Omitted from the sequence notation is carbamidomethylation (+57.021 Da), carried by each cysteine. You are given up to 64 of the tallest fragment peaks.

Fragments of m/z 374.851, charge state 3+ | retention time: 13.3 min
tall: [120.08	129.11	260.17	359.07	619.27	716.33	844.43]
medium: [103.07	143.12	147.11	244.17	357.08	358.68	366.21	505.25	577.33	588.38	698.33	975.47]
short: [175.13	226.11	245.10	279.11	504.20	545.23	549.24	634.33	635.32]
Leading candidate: FMKPGGENSR - 0.95
Chemical formula: C47H75N15O15S; Monoisotopic mass: 1121.5288 Da; Order not shown by the fragments: E7-R10
Fragment assignments:
ion	m/z
imm F	120.08
b2	279.11
y4	505.25
y5-17	545.23
y6	619.27
y7-18	698.33
y7	716.33
y8	844.43
y9	975.47

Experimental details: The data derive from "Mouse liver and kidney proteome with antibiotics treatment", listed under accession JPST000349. The sample comes from Mus musculus. Experimental condition: material: liver. The digest was prepared with trypsin. Acquired on TripleTOF 5600.